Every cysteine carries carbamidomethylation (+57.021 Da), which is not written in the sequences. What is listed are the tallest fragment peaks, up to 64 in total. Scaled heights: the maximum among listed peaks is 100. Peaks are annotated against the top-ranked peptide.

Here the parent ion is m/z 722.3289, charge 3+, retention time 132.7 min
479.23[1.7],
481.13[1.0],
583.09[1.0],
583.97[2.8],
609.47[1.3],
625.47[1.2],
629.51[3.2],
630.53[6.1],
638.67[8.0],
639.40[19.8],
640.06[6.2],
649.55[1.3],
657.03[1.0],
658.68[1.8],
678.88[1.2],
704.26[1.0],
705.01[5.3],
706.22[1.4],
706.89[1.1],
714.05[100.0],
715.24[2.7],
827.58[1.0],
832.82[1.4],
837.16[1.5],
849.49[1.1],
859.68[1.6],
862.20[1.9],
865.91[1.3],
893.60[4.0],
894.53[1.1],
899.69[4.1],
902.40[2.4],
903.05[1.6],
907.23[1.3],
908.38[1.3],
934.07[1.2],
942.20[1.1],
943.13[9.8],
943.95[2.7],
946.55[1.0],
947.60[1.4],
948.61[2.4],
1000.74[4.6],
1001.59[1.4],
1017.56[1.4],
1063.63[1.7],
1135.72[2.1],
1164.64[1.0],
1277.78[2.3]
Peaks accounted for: 948.61 y9, 902.40 y17^2, 893.60 b17^2, 943.13 b18^2, 1000.74 b19^2
Leading candidate: CSDLESHSTEAVLGDALVDF (0.90)
Formula: C91H141N23O36S | Theoretical neutral mass: 2163.9630 Da | Precursor error: +0.8 ppm | Cleavages seen: 5 of 19 | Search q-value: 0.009 | From protein: Plasma protease C1 inhibitor (SERPING1, P05155) | Location: 130-149 | Protein's organism: Homo sapiens | Observed mass: 2163.965 Da

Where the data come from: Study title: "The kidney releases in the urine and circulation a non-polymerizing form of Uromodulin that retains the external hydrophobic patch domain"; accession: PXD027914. The biological material was derived from Homo sapiens. Recorded for this sample: method: Orbitrap Fusion Lumos, chymotrypsin digest, CID. The proteins underwent chymotrypsin digestion. The peptide ions were fragmented by CID. Fragment m/z values are accurate only to about 0.5.